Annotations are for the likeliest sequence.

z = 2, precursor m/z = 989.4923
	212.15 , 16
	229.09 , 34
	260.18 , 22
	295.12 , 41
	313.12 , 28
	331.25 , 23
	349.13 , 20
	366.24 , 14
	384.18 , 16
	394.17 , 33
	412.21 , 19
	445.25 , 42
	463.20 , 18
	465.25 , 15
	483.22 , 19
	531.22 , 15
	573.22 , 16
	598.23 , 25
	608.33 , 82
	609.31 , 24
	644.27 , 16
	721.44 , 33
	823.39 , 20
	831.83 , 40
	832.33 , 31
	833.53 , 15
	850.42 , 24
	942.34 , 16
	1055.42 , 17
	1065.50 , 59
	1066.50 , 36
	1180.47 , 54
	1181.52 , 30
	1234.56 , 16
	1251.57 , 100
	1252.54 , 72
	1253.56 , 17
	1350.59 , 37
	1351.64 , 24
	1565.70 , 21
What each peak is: b2 at 229.09, y2 at 260.18, y3-H2O at 313.12, y3 at 331.25, y4 at 445.25, y5 at 608.33, y5 13C at 609.31, y6 at 721.44, y16^2+ at 831.83, y7 at 850.42, y9 at 1065.50, y9 13C at 1066.50, y10 at 1180.47, y10 13C at 1181.52, y11-NH3 at 1234.56, y11 at 1251.57, y11 13C at 1252.54, y12 at 1350.59, y12 13C at 1351.64, y15 at 1565.70
Best hit: IDSPGGTVADSQEIYNALK - 0.99
Modifications: none | Calculated monoisotopic mass: 1976.9691 Da | Error: +0.5 ppm | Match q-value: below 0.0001 | Protein match: Signal peptide peptidase A. Serine peptidase. MEROPS family S49 (Tery_2494, Q111X3) | Residues: 49-67 | Species: Trichodesmium erythraeum | Precursor neutral mass: 1976.970 Da | Order not shown by the fragments: I1-D2, G5-T7, S11-Q12, L18-K19

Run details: Derived from Trichodesmium erythraeum IMS101. Sample conditions: strain: IMS101. Proteolytic enzyme: trypsin. Data were collected on Orbitrap Fusion. Fragment tolerance: 0.5 m/z.